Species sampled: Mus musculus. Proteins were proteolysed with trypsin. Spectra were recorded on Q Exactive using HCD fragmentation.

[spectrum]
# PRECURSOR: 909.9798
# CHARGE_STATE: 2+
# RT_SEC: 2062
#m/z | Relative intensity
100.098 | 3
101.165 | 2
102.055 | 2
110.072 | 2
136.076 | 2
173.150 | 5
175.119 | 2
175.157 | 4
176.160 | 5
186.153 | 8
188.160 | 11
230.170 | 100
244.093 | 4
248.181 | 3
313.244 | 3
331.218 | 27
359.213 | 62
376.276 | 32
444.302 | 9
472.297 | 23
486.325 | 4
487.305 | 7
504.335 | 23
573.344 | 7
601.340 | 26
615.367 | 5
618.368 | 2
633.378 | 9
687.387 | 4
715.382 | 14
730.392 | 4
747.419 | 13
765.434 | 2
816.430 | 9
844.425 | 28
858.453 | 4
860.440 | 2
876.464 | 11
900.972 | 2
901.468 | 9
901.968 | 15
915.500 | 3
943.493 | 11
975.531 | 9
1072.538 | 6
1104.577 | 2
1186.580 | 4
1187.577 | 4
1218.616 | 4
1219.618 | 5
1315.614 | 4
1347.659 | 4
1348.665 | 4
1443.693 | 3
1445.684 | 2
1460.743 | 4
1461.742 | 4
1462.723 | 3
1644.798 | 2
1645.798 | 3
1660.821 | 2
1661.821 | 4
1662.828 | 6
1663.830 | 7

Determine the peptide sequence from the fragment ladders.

The precursor appears at m/z 909.9798 with charge 2+; its neutral mass is 1817.945 Da.

y series, C-terminal end first, starting from the mass of water plus a proton (19.018):
y1 376.276: +357.258 = K(+229.16)
y2 504.335: +128.059 = Q
y3 633.378: +129.043 = E
y4 747.419: +114.041 = N
y5 876.464: +129.045 = E
y6 975.531: +99.067 = V
y7 1104.577: +129.046 = E
y8 1218.616: +114.039 = N
y9 1347.659: +129.043 = E
y10 1460.743: +113.084 = L/I
End of the y ladder to MH+: 358.21 = E with the terminal +229.16

Start at 1.007 (a proton) and follow the b series from the N-terminus:
b1 359.213: +358.206 = E with the terminal +229.16
b2 472.297: +113.084 = L/I
b3 601.340: +129.043 = E
b4 715.382: +114.042 = N
b5 844.425: +129.043 = E
b6 943.493: +99.068 = V
b7 1072.538: +129.045 = E
b8 1186.580: +114.042 = N
b9 1315.614: +129.034 = E
From: last b ion; to: whole peptide (MH+ - H2O); difference: 485.33 = a gap that could be K(+229.16) + Q

The peptide assignment is (tmt)-ELENEVENEQK(tmt), for which the calculated mass is 1817.941 Da. The steps do not tell L from I, so the letters chosen there are not shown by the ladders.

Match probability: 99%
Peak annotations: E immonium 102.06, tag ion 230.17, int EN 244.09, a1 331.22, b1 359.21, y1 376.28, a2 444.30, b2 472.30, y2-H2O 486.33, y2-NH3 487.31, y2 504.34, a3 573.34, b3 601.34, y3-H2O 615.37, y3 633.38, a4 687.39, b4 715.38, y4-NH3 730.39, y4 747.42, a5 816.43, b5 844.43, y5-H2O 858.45, y5 876.46, precursor-H2O++ 900.97, precursor-NH3++ 901.47, precursor-NH3++ isotope 901.97, a6 915.50, b6 943.49, y6 975.53, b7 1072.54, y7 1104.58, b8 1186.58, b8 isotope 1187.58, y8 1218.62, y8 isotope 1219.62, b9 1315.61, y9 1347.66, y9 isotope 1348.67, b10 1443.69, y10 1460.74, y10 isotope 1461.74